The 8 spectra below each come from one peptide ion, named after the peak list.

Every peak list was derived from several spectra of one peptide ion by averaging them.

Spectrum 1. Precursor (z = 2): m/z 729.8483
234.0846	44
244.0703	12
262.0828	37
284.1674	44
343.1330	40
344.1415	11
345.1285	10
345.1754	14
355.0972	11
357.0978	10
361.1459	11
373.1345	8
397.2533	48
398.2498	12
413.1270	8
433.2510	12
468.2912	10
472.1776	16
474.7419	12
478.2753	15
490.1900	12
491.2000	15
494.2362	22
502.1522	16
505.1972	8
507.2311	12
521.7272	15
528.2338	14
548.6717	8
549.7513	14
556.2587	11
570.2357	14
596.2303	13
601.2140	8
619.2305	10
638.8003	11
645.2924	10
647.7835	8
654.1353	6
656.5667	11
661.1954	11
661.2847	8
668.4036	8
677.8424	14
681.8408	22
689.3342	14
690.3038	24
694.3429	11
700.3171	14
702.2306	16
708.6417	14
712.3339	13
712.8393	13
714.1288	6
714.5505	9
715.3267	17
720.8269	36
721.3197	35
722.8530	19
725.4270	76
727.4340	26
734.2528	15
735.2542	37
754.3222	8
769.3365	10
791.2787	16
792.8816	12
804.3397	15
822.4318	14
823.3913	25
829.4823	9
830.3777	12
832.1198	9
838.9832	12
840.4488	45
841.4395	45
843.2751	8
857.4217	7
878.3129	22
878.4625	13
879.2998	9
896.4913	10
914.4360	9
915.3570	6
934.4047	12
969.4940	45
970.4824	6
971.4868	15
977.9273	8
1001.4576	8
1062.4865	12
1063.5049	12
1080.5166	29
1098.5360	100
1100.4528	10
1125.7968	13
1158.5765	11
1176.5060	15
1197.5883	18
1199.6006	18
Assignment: C(+57.02)TVEEDGSLAIHK [99%]
Mods: carbamidomethylation on C1; Molecular formula: C60H99N17O23S; Stretches of unproven order: C1-T2, H12-K13
Peak identities:
mz,ion
234.0846,a2
244.0703,b2-H2O
262.0828,b2
284.1674,y2
343.1330,b3-H2O
344.1415,b3-H2O iso1
361.1459,b3
397.2533,y3
398.2498,y3 iso1
468.2912,y4
472.1776,b4-H2O
490.1900,b4
601.2140,b5-H2O
619.2305,b5
647.7835,b12-H2O^2+
668.4036,y6
720.8269,precursor-H2O^2+
721.3197,precursor-NH3^2+
725.4270,y7
734.2528,b6
791.2787,b7
822.4318,y8-H2O
840.4488,y8
841.4395,y8 iso1
878.3129,b8
969.4940,y9
970.4824,y9 iso1
1080.5166,y10-H2O
1098.5360,y10
1197.5883,y11

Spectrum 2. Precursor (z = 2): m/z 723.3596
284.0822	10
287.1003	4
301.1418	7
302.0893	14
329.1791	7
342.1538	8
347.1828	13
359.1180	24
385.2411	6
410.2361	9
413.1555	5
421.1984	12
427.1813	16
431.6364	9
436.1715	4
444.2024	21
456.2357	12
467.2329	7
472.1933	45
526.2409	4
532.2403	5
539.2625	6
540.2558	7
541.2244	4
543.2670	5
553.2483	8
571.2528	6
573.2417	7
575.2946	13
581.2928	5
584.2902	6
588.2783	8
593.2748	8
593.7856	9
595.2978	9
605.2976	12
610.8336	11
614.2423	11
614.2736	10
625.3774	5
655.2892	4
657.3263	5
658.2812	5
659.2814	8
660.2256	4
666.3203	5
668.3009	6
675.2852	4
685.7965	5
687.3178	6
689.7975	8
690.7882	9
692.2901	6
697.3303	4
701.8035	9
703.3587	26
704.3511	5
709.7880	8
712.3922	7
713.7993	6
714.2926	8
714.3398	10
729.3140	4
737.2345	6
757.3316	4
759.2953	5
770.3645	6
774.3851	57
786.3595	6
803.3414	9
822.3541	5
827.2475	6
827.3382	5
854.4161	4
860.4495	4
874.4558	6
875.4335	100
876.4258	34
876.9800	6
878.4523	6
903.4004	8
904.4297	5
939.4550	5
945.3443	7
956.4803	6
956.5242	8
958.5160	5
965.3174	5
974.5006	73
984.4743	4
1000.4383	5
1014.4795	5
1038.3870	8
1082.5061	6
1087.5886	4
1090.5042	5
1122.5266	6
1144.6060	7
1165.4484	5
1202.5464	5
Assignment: DGEGLVTAQEVEAK [99%]
Mods: none; Molecular formula: C60H100N16O25; Stretches of unproven order: D1-E3, E12-K14
Peak identities:
mz,ion
284.0822,b3-H2O
301.1418,int TAQ
302.0893,b3
329.1791,y3-H2O
347.1828,y3
359.1180,b4
385.2411,int LVTA
444.2024,a5
472.1933,b5
543.2670,a6
553.2483,b6-H2O
571.2528,b6
575.2946,y5
657.3263,y13-NH3^2+
703.3587,y6
704.3511,y6 iso1
714.3398,precursor-H2O^2+
774.3851,y7
875.4335,y8
876.4258,y8 iso1
956.4803,y9-H2O
974.5006,y9
1000.4383,b10
1082.5061,b11-NH3
1087.5886,y10
1144.6060,y11

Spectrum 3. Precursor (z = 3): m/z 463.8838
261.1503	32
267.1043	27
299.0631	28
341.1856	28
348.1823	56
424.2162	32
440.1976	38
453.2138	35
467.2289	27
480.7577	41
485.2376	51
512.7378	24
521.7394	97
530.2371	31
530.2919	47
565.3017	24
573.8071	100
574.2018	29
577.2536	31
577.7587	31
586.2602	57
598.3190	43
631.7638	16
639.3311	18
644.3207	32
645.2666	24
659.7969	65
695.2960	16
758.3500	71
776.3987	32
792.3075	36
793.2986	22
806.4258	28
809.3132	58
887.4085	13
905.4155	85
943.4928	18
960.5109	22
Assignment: AFEHFC(+57.02)IHSGGK [99%]
Mods: carbamidomethylation on C6; Molecular formula: C62H88N18O17S; Stretches of unproven order: E3-H4, G10-K12
Peak identities:
mz,ion
261.1503,y3
267.1043,int EH
348.1823,y4
440.1976,y11^3+
453.2138,y8^2+
467.2289,y5-H2O
485.2376,y5
521.7394,b8^2+
574.2018,int EHFC(+57.02)
577.2536,y10-H2O^2+
577.7587,y10-NH3^2+
586.2602,y10^2+
598.3190,y6
659.7969,y11^2+
758.3500,y7
792.3075,b6
793.2986,b6 iso1

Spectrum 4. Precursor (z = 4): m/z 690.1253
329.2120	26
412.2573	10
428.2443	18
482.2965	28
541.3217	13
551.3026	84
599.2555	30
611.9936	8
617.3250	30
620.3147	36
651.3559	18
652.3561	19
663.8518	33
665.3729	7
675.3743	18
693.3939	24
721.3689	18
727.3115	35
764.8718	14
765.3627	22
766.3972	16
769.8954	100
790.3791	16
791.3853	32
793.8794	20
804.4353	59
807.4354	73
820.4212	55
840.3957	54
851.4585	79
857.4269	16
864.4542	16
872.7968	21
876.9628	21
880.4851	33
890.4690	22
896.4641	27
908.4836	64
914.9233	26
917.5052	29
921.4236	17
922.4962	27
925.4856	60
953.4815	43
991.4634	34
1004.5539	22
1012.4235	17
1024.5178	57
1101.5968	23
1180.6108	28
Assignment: AAIRPPSNTPLTPDIGPHAPGSQPLPR [90%]
Mods: none; Molecular formula: C122H197N37O36; Stretches of unproven order: A1-R4, P5-S7, I15-H18, P20-Q23, P24-R27
Peak identities:
mz,ion
412.2573,b4
482.2965,y4
551.3026,b11-NH3^2+
617.3250,y18^3+
663.8518,y13^2+
693.3939,b7
721.3689,y14^2+
769.8954,y15^2+
807.4354,b8
820.4212,y16^2+
851.4585,y8
876.9628,y17^2+
880.4851,a9
890.4690,b9-H2O
908.4836,b9
922.4962,y9
925.4856,y18^2+
1024.5178,y20-NH3^2+
1101.5968,b11-NH3

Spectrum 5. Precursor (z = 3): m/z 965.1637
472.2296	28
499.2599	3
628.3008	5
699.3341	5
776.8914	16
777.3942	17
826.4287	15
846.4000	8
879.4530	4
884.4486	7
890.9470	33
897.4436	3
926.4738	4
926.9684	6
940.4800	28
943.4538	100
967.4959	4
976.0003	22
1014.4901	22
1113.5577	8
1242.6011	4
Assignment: AAVAWEAGKPLSIEEVEVAPPQAM(+15.99)EVR [90%]
Mods: oxidation on M24; Molecular formula: C128H205N33O41S; Protein's organism: Zea mays; Stretches of unproven order: A1-W5, G8-K9, P10-E15, P21-R27
Peak identities:
mz,ion
472.2296,y8^2+
499.2599,b5
628.3008,b6
699.3341,b7
776.8914,b15^2+
777.3942,b15^2+ iso1
826.4287,b16^2+
846.4000,y7
879.4530,y8-CH4SO
884.4486,b9
890.9470,b17^2+
940.4800,b18^2+
943.4538,y8
976.0003,b19^2+
1014.4901,y9
1113.5577,y10
1242.6011,y11

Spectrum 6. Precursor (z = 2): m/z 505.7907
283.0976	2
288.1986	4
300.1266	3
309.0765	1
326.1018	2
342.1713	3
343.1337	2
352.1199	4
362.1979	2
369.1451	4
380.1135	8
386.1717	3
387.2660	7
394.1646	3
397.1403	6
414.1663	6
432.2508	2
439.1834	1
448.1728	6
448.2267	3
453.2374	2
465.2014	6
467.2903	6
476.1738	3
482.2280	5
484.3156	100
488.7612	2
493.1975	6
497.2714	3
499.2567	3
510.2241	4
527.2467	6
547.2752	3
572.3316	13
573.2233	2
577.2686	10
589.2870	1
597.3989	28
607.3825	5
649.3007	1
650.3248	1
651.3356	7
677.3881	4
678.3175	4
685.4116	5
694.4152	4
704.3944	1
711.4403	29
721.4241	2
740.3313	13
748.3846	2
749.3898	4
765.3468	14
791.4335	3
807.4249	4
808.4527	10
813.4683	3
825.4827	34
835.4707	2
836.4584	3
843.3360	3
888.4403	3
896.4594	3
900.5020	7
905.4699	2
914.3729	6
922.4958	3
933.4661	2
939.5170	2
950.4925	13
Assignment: ANNNLPVLR [99%]
Mods: none; Molecular formula: C43H75N15O13; Stretches of unproven order: none
Peak identities:
mz,ion
283.0976,b3-NH3
288.1986,y2
300.1266,b3
342.1713,int NNL
343.1337,int NNN
386.1717,a4
387.2660,y3
397.1403,b4-NH3
414.1663,b4
467.2903,y4-NH3
484.3156,y4
497.2714,precursor-NH3^2+
499.2567,a5
510.2241,b5-NH3
527.2467,b5
597.3989,y5
694.4152,y6-NH3
711.4403,y6
808.4527,y7-NH3
825.4827,y7
836.4584,b8
922.4958,y8-NH3
939.5170,y8

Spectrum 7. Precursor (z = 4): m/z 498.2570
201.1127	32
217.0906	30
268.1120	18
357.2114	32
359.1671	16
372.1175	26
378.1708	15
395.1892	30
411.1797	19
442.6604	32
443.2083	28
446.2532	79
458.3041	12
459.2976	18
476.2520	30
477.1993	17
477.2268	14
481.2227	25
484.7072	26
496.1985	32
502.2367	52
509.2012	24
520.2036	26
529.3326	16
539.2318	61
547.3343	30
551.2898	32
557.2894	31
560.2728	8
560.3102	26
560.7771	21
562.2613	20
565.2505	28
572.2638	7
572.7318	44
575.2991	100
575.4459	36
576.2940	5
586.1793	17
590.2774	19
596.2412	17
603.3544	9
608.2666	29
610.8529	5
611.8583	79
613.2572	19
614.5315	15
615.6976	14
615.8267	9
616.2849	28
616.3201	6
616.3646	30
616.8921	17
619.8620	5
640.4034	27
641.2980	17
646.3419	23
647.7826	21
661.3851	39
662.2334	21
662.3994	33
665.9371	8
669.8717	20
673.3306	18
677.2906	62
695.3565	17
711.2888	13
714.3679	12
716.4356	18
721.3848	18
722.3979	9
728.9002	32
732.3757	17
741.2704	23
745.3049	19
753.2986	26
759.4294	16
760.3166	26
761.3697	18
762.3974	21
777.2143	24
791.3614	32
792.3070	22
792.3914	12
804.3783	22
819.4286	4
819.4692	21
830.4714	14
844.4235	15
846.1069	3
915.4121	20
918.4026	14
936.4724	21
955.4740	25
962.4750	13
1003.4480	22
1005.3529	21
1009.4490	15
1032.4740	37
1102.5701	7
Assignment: AQAHMHLVDLDLAEADIK [90%]
Mods: none; Molecular formula: C86H140N24O28S; Stretches of unproven order: A1-M5, H6-L7, L10-D11, A15-K18
Peak identities:
mz,ion
357.2114,y3-H2O
395.1892,b7^2+
411.1797,b11^3+
443.2083,int VDLD
446.2532,y4
477.1993,int AHMH
502.2367,b9^2+
539.2318,b5
557.2894,y5-H2O
575.2991,y5
576.2940,y5 iso1
616.2849,b11^2+
646.3419,y6
759.4294,y7
1003.4480,b9
1102.5701,y10

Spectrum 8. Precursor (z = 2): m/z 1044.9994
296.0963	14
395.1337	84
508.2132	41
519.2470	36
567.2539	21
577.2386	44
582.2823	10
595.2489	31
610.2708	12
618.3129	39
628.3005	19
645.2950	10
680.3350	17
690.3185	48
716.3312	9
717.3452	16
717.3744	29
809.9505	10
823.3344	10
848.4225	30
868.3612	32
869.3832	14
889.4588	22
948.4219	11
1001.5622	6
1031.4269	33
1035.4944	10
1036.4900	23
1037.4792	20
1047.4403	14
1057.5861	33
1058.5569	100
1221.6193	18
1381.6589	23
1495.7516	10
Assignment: C(+57.02)YALSLC(+57.02)YPLMVVGTADR [99%]
Mods: carbamidomethylation on C1 and carbamidomethylation on C7; Molecular formula: C91H145N23O27S3; Stretches of unproven order: C1-A3, P9-L10, G14-R18
Peak identities:
mz,ion
395.1337,b3
508.2132,b4
519.2470,y5
567.2539,a5
577.2386,b5-H2O
595.2489,b5
618.3129,y6
690.3185,b6-H2O
717.3744,y7
848.4225,y8
868.3612,b7
1031.4269,b8
1058.5569,y10
1221.6193,y11
1381.6589,y12

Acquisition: Source organism: Zea mays. Fragmentation was carried out by CID.